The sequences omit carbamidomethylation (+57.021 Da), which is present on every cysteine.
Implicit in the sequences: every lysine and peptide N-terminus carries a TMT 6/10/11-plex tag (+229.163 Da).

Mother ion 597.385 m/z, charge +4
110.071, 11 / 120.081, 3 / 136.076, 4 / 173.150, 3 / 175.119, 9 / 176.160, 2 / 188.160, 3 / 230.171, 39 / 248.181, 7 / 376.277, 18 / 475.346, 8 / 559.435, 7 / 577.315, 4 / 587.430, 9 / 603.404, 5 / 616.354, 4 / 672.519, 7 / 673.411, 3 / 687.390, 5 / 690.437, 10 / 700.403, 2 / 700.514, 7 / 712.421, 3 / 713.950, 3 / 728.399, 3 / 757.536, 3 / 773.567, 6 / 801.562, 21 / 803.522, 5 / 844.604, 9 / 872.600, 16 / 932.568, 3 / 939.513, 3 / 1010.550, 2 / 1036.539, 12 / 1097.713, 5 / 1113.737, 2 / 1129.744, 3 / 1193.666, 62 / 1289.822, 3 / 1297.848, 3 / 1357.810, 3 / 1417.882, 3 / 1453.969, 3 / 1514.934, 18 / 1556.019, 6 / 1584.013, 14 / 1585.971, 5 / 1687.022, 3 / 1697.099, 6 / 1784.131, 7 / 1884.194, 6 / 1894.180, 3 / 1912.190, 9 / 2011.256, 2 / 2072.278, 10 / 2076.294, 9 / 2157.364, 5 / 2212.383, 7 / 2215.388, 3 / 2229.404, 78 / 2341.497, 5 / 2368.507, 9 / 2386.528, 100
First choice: KLTAPQKELSQVK (prob. 99%)
Formula: C97[13C]16H196N22[15N]4O28; Calculated mass: 2385.5131 Da; Explained intensity: 56%; Bonds covered: 12 of 12; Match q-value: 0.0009; Source protein: Tuftelin-interacting protein 11 (TFIP11, Q9UBB9); Residues: 255-267; Organism: Homo sapiens; Precursor neutral mass: 2385.511 Da; Order not shown by the fragments: none
Peak identities:
m/z 230.171: tag ion
m/z 376.277: y1
m/z 475.346: y2
m/z 559.435: a1
m/z 587.430: b1
m/z 603.404: y3
m/z 672.519: a2
m/z 673.411: y4-NH3
m/z 690.437: y4
m/z 700.514: b2
m/z 712.421: internal PQKE
m/z 773.567: a3
m/z 801.562: b3
m/z 803.522: y5
m/z 844.604: a4
m/z 872.600: b4
m/z 932.568: y6
m/z 1097.713: b6
m/z 1289.822: y7
m/z 1417.882: y8
m/z 1514.934: y9
m/z 1556.019: a8
m/z 1584.013: b8
m/z 1585.971: y10
m/z 1687.022: y11
m/z 1697.099: b9
m/z 1784.131: b10
m/z 1884.194: a11
m/z 1894.180: b11-H2O
m/z 1912.190: b11
m/z 2011.256: b12
m/z 2386.528: prec

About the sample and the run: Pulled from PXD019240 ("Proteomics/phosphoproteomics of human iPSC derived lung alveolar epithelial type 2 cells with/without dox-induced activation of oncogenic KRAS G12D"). Derived from Homo sapiens. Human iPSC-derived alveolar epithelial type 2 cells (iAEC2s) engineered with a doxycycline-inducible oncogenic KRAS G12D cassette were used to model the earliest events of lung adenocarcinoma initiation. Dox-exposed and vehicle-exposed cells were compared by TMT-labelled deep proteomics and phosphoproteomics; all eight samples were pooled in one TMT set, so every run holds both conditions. Proteins were digested with trypsin. Data were collected on Q Exactive HF-X. The peak lists were processed by MaxQuant, which moves fragments of known charge to their 1+ m/z.